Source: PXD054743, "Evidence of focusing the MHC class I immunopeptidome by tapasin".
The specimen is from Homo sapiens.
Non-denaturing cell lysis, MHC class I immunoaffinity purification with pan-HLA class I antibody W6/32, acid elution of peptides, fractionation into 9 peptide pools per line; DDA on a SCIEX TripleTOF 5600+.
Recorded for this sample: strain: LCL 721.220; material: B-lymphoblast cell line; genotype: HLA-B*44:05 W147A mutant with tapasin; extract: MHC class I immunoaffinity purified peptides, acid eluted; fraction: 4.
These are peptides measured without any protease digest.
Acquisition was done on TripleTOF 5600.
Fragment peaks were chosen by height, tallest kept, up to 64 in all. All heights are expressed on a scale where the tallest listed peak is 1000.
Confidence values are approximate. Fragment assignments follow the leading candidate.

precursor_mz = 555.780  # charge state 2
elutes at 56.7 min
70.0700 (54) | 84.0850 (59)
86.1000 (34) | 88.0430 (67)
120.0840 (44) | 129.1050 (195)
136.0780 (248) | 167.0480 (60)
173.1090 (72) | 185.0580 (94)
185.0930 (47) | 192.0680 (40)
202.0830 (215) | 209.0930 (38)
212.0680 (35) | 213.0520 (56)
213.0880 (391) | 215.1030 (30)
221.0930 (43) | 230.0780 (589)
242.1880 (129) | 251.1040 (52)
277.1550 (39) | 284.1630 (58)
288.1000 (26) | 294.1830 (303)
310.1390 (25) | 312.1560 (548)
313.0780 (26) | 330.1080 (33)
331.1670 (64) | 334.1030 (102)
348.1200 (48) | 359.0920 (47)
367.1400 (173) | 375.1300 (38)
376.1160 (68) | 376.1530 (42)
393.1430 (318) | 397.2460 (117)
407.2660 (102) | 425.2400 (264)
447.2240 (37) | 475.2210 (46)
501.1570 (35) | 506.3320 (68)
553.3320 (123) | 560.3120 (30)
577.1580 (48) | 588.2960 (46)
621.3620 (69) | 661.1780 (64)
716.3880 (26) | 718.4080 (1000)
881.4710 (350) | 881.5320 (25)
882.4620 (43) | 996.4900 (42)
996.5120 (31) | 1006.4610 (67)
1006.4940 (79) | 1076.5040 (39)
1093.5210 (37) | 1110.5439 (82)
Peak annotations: 718.4080 is y6 | 230.0780 is b2 | 312.1560 is int(PDV) | 213.0880 is int(PD) | 881.4710 is y7 | 393.1430 is b3 | 294.1830 is y2 | 425.2400 is int(PDVL) | 136.0780 is immonium Y | 202.0830 is a2 | 242.1880 is int(LK) | 553.3320 is int(PDVLK) | 407.2660 is y3 | 1110.5439 is precursor | 621.3620 is y5 | 506.3320 is y4 | 376.1160 is b3-NH3 | 213.0520 is b2-NH3 | 185.0930 is int(PD-CO) | 475.2210 is int(YPDV) | 882.4620 is y7 M+1 | 376.1530 is int(DYP) | 277.1550 is y2-NH3 | 375.1300 is b3-H2O | 212.0680 is b2-H2O | 996.5120 is y8 | 215.1030 is int(DV)
Interpretation: NDYPDVLKF (99%)
Mods: none
Molecular formula: C52H75N11O16
Explained intensity: 71%
Bond coverage: 7 of 8
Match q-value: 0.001
Protein match: Protein diaphanous homolog 1 (DIAPH1, O60610)
Organism: Homo sapiens
Precursor neutral mass: 1109.545 Da